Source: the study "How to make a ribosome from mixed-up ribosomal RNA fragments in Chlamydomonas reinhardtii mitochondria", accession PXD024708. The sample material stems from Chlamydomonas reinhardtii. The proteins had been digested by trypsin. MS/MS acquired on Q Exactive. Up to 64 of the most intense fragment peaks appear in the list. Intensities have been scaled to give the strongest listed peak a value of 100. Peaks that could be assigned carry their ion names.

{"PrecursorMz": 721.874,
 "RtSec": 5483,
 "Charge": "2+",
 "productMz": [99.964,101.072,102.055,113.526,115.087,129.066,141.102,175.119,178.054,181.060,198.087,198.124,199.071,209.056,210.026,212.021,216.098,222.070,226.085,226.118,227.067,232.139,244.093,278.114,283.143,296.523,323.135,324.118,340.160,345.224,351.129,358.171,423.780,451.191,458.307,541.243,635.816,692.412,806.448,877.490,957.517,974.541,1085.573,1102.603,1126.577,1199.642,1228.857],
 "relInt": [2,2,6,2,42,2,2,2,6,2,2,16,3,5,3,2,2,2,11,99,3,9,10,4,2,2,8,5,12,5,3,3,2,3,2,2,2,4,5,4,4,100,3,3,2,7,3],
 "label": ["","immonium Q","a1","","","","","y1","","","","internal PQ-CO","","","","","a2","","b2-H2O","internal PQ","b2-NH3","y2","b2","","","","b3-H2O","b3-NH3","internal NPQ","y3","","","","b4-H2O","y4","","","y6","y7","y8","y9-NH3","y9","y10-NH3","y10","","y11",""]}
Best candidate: ENPQPANSFLLGR, probability 0.99
Molecular formula: C63H99N19O20
Calculated monoisotopic mass: 1441.7314 Da
Explained intensity: 77%
Cleavages seen: 10 of 12
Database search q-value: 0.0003
Organism: Chlamydomonas reinhardtii
Precursor neutral mass: 1441.733 Da